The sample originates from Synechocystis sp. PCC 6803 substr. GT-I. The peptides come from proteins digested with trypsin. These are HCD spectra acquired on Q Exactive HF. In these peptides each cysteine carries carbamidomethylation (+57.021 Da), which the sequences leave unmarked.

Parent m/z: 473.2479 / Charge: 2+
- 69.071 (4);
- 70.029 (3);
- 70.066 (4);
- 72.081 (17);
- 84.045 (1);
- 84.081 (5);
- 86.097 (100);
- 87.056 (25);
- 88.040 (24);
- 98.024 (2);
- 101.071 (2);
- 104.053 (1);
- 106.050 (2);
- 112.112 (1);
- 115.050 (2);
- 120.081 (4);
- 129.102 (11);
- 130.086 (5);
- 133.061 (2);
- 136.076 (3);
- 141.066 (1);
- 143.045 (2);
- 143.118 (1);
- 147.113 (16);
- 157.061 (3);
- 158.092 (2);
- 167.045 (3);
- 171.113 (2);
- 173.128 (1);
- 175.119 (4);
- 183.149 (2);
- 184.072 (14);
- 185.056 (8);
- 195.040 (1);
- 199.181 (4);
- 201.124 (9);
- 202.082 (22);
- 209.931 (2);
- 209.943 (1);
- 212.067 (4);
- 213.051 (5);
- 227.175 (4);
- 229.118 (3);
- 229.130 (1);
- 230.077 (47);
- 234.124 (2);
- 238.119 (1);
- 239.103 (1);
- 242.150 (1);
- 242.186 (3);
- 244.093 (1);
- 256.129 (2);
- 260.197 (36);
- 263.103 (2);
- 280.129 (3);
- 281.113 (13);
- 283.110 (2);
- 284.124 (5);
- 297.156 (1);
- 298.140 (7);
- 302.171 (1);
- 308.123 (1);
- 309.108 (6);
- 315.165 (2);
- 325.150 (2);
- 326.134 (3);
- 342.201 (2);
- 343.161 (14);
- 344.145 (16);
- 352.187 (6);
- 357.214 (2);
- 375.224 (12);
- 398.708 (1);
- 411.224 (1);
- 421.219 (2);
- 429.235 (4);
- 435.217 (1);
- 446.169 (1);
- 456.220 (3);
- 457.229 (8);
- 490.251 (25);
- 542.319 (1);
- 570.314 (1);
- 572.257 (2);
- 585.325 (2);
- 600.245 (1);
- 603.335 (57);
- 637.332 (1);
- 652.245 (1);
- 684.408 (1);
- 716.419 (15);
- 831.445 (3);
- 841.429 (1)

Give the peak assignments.
84.081 (immonium K-NH3); 86.097 (immonium L/I); 87.056 (a1); 88.040 (immonium D); 129.102 (y1-H2O); 130.086 (y1-NH3); 147.113 (y1); 199.181 (int(IL-CO)); 201.124 (int(DI-CO)); 202.082 (a2); 212.067 (b2-H2O); 213.051 (b2-NH3); 227.175 (int(IL)); 229.118 (int(DI)); 230.077 (b2); 242.186 (y2-H2O); 260.197 (y2); 302.171 (y5 2+); 315.165 (a3); 325.150 (b3-H2O); 326.134 (b3-NH3); 342.201 (int(DIL)); 343.161 (b3); 344.145 (int(LDD)); 357.214 (y3-H2O); 375.224 (y3); 457.229 (int(DILD)); 490.251 (y4); 585.325 (y5-H2O); 603.335 (y5); 716.419 (y6); 831.445 (y7)

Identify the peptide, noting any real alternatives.
NDILDDLK (prob. 99%)